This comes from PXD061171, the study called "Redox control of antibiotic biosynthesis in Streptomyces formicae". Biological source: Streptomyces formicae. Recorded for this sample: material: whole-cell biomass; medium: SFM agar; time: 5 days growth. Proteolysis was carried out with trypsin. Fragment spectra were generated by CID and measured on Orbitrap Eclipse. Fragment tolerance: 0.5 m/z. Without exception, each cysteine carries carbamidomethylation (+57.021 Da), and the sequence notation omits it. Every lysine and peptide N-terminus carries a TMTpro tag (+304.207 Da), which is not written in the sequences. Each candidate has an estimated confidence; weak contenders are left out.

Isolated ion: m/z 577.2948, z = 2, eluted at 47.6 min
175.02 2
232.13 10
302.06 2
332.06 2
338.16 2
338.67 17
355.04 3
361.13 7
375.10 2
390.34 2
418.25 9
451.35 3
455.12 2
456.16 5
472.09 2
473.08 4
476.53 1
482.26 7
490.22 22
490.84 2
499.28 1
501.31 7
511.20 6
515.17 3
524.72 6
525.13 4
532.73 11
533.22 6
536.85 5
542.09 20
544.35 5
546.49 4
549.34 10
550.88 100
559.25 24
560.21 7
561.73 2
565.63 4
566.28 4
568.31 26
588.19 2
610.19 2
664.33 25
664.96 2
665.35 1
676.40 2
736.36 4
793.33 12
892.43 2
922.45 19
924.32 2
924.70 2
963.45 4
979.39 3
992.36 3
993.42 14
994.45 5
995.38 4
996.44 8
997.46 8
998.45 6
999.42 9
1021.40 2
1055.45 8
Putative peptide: IMDEEGR
Match probability: 0.99
Mods: only the fixed ones | Molecular formula: C41[13C]7H81N11[15N]2O17S | Error: -1.7 ppm | Explained intensity: 29% | Bonds covered: 6 of 6 | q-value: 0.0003 | Protein's organism: Streptomyces formicae | Observed mass: 1152.575 Da
Annotated peaks: 568.31 p-H2O++ | 664.33 b3 | 490.22 y4 | 922.45 b5 | 793.33 b4 | 232.13 y2 | 549.34 b2 | 418.25 b1 | 361.13 y3 | 736.36 y6 | 979.39 b6 | 588.19 y5-NH3